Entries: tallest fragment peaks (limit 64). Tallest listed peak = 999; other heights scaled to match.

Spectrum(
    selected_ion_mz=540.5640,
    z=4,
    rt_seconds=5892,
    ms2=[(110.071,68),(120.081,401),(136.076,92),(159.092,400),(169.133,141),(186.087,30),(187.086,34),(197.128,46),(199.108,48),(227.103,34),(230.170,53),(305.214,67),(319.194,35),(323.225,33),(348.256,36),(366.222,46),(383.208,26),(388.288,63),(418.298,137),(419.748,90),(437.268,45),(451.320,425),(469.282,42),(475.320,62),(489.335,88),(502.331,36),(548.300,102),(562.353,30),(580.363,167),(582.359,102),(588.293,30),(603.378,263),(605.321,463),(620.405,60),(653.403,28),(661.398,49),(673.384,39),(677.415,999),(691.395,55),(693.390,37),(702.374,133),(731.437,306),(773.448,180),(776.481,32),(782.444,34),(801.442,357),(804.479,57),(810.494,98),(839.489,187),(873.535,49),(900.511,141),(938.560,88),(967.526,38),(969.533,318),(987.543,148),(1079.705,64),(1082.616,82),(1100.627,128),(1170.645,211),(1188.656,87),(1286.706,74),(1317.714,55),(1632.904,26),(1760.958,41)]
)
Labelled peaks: {"y1 +K[TMTpro]": 451.320, "y2 +E": 580.363, "y3 +P": 677.415, "y4 +V": 776.481, "y5 +P": 873.535, "y5^2+": 437.268, "b2 +[TMTpro]-DQ": 548.300, "b3 +G": 605.321, "b4 +P": 702.374, "b5 +V": 801.442, "b6 +V": 900.511, "b7 +S": 987.543, "b8 +L": 1100.627, "b9 +W": 1286.706, "y2-H2O": 562.353, "b3-NH3": 588.293, "b7-H2O": 969.533, "b8-H2O": 1082.616, "a5": 773.448, "PV-CO internal": 169.133, "QG internal": 186.087, "PV internal": 197.128, "PE-CO internal": 199.108, "PE internal": 227.103, "WPV internal": 383.208, "Imm-W": 159.092, "whole tag": 305.214}
Assignment: [TMTpro]-DQGPVVSLWPVPEK[TMTpro]
Probability correct: 99%
Modifications: a TMTpro tag on the N-terminus and a TMTpro tag on K14 | Elemental formula: C88[13C]14H161N19[15N]4O27 | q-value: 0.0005 | Source protein: Glycerophosphocholine cholinephosphodiesterase ENPP6 (Enpp6, B0BND0) | Position in protein: 269-282 | Observed mass: 2158.227 Da

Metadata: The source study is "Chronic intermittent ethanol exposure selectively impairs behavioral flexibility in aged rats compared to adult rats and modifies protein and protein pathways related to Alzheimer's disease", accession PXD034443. Sample species: Rattus norvegicus. Sample conditions: material: hippocampus; time: young adult (8 weeks old at start); tmt mix: ethanol gavage and water gavage rats; fraction: 8. Proteins were digested with trypsin. Instrument = Q Exactive HF.